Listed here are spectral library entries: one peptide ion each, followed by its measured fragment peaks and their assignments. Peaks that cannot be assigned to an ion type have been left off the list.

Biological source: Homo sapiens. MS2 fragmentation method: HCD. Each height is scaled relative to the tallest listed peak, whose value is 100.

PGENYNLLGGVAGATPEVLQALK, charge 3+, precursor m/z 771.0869
129.067 9 AG internal
129.103 24 y1-H2O+
130.087 14 y1-NH3+
136.077 10 Y immonium
147.114 21 y1+
155.083 18 b2+
157.098 6 GV internal
171.114 12 LG internal
173.094 11 AT internal
199.109 17 TP internal
200.105 8 QA internal
212.105 7 GAT-H2O internal
214.120 11 GGV internal
227.104 40 PE internal
228.135 13 NL internal
230.115 13 GAT internal
242.151 9 LQ internal
260.198 6 y2+
278.115 7 NY internal
284.126 16 b3+
285.157 5 GGVA internal
301.153 13 AGAT internal
313.189 14 LQA internal
326.173 24 PEV internal
331.237 16 y3+
341.222 8 NLL internal
381.143 7 b4-NH3+
398.170 17 b4+
412.256 5 VLQA internal
439.258 7 PEVL internal
441.283 7 y4-H2O+
442.269 11 y4-NH3+
449.277 53 y8++
459.297 17 y4+
490.797 9 y9-H2O++
499.802 6 y9++
505.242 3 NYNL internal
526.319 7 y10-H2O++
533.239 6 a5+
544.210 3 b5-NH3+
561.233 23 b5+
567.321 12 PEVLQ internal
572.381 28 y5+
590.343 3 y12-H2O++
638.360 19 PEVLQA internal
658.249 29 b6-NH3+
671.450 34 y6+
675.278 29 b6+
760.369 6 a7+
782.484 3 y7-H2O+
788.362 50 b7+
800.494 19 y7+
883.436 6 b8-H2O+
884.425 17 b8-NH3+
897.548 100 y8+
901.447 21 b8+
958.472 10 b9+
997.479 20 b10-H2O+
1015.492 54 b10+
1069.634 6 y10+
1108.641 16 y11-H2O+
1114.554 12 b11+
1126.653 16 y11+
1179.683 8 y12-H2O+
1197.693 9 y12+
Confidence: 0.99

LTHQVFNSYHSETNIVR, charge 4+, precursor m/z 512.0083
110.071 46 H immonium
120.081 100 F immonium
136.075 20 Y immonium
175.118 24 y1+
187.144 7 a2+
215.139 9 b2+
225.099 3 HS internal
239.113 28 TH internal
257.160 4 y2-NH3+
266.124 20 HQ internal
274.187 45 y2+
301.129 8 YH internal
334.187 3 b3-H2O+
352.197 15 b3+
365.190 6 HQV internal
367.169 11 THQ internal
387.271 20 y3+
388.160 4 SYH internal
466.242 3 THQV internal
469.244 14 y8-H2O++
469.740 19 y8-NH3++
478.250 40 y8++
480.256 31 b4+
501.315 14 y4+
502.205 3 NSYH internal
559.781 8 y9++
579.323 33 b5+
594.291 6 y10-H2O++
602.365 14 y5+
605.293 3 b10-H2O++
610.964 7 y15+++
644.650 6 y16+++
644.986 9 y16+++ isotope
651.316 10 y11-H2O++
651.806 23 y11-NH3++
660.318 39 y11++
714.383 3 y6-NH3+
725.342 11 y12-NH3++
726.391 7 b6+
731.404 14 y6+
733.854 16 y12++
734.351 16 y12++ isotope
783.383 10 y13++
801.415 9 y7-NH3+
818.433 61 y7+
838.414 6 y14-H2O++
838.898 12 y14-NH3++
847.415 3 y14++
938.468 4 y8-NH3+
955.494 27 y8+
Confidence: 0.99

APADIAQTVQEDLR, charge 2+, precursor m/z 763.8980
183.113 2 TV-H2O internal
200.103 2 AQ internal
201.123 8 TV internal
217.082 3 ED-CO internal
229.118 3 DI internal
240.134 11 b3+
245.075 3 ED internal
271.177 3 y2-NH3+
284.124 38 PAD internal
288.203 56 y2+
300.155 4 ADI internal
355.161 38 b4+
397.209 15 PADI internal
403.230 7 y3+
440.251 29 a5+
450.235 7 b5-H2O+
468.245 26 b5+
511.284 4 a6+
532.274 10 y4+
539.280 13 b6+
596.305 8 PADIAQ internal
642.322 3 y5-H2O+
660.333 25 y5+
667.345 3 b7+
728.372 13 y13++
750.377 3 b8-H2O+
751.367 2 b8-NH3+
754.897 3 prec-H2O++
755.387 4 prec-NH3++
759.405 22 y6+
768.386 3 b8+
860.449 49 y7+
970.496 6 y8-H2O+
971.490 17 y8-NH3+
988.509 50 y8+
1041.529 4 y9-H2O+
1042.526 7 y9-NH3+
1059.544 100 y9+
1172.628 21 y10+
1287.654 21 y11+
1358.698 21 y12+
Confidence: 0.99